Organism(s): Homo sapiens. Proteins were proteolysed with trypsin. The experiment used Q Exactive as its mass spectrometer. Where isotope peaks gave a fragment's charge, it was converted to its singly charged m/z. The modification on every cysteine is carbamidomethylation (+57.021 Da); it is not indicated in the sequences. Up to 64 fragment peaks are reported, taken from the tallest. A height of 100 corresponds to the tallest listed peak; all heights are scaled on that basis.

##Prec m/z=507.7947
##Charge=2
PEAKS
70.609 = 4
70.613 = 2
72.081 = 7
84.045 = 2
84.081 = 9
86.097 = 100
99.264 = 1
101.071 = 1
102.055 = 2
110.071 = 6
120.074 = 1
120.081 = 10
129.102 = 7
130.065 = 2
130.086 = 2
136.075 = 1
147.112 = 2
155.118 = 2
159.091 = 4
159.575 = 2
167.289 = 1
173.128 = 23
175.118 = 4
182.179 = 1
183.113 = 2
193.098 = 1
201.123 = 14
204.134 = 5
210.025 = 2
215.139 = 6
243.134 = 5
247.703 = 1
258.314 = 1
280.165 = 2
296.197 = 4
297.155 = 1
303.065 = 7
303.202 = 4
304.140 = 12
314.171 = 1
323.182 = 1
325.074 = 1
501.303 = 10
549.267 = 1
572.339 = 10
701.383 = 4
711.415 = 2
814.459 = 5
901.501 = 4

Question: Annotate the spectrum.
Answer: 147.112 y1+, 204.134 y2+, 303.202 y3+, 501.303 y5+, 572.339 y6+, 701.383 y7+, 814.459 y8+, 901.501 y9+, 201.123 b2+, 129.102 y1-H2O+, 130.086 y1-NH3+, 183.113 b2-H2O+, 296.197 b3-H2O+, 173.128 a2+, 215.139 internal-LE-CO, 243.134 internal-LE, 314.171 internal-LEA, 72.081 immonium V, 84.045 immonium E-H2O, 84.081 immonium K-NH3, 86.097 immonium L/I, 102.055 immonium E

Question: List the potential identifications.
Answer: LSLEAPTVGK
Posterior probability: 0.99
Could also be: none in contention